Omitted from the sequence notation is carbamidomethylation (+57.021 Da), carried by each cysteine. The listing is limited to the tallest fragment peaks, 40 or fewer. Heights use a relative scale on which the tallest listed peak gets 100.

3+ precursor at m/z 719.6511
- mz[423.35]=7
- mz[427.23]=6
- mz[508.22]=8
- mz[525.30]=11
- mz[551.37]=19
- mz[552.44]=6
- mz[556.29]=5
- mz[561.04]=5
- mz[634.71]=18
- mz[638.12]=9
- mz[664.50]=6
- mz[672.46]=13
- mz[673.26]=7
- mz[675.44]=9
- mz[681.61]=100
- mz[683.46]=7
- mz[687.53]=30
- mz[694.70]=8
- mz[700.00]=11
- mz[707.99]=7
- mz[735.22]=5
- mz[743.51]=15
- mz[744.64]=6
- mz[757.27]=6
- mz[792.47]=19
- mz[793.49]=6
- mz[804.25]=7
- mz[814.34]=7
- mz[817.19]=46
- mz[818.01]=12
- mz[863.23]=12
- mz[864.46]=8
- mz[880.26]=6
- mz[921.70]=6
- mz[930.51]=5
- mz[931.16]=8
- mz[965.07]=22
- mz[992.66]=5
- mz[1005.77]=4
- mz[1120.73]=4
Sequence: GSS[Phospho]NVFSMFEQAQIQEFK
Reliability: tentative
Runners-up: GS[Phospho]SNVFSMFEQAQIQEFK, tentative
Protein match: Myosin regulatory light chain 2, atrial isoform (Myl7, Q9QVP4); Protein's organism: Mus musculus
Ions assigned (best match):
- mz[423.35]=7 y3
- mz[427.23]=6 b5-H3PO4
- mz[508.22]=8 b5-NH3
- mz[525.30]=11 b5
- mz[551.37]=19 y4
- mz[552.44]=6 y4 iso1
- mz[556.29]=5 n/a
- mz[561.04]=5 y9^2+
- mz[634.71]=18 y10^2+ or b12-H3PO4^2+
- mz[638.12]=9 n/a
- mz[664.50]=6 y5
- mz[672.46]=13 b6
- mz[673.26]=7 b6 iso1
- mz[675.44]=9 n/a
- mz[681.61]=100 n/a
- mz[683.46]=7 b12^2+
- mz[687.53]=30 n/a
- mz[694.70]=8 n/a
- mz[700.00]=11 y11^2+
- mz[707.99]=7 n/a
- mz[735.22]=5 n/a
- mz[743.51]=15 y12^2+
- mz[744.64]=6 n/a
- mz[757.27]=6 n/a
- mz[792.47]=19 y6 or b8-H3PO4
- mz[793.49]=6 n/a
- mz[804.25]=7 n/a
- mz[814.34]=7 n/a
- mz[817.19]=46 y13^2+
- mz[818.01]=12 n/a
- mz[863.23]=12 n/a
- mz[864.46]=8 n/a
- mz[880.26]=6 n/a
- mz[921.70]=6 n/a
- mz[930.51]=5 n/a
- mz[931.16]=8 n/a
- mz[965.07]=22 n/a
- mz[992.66]=5 n/a
- mz[1005.77]=4 n/a
- mz[1120.73]=4 y9

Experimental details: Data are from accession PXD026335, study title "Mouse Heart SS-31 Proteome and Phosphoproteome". Source species: Mus musculus. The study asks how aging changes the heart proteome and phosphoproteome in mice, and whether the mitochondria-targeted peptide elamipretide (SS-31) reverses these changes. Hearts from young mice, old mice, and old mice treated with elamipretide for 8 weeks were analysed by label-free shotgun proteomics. Experimental condition: material: heart; extract: phosphopeptide enrichment (Fe-IMAC); method: LTQ Orbitrap Velos, CID ion trap MS/MS. Proteins were cut into peptides with trypsin. Fragmentation was carried out by CID. Fragment tolerance: 0.5 m/z.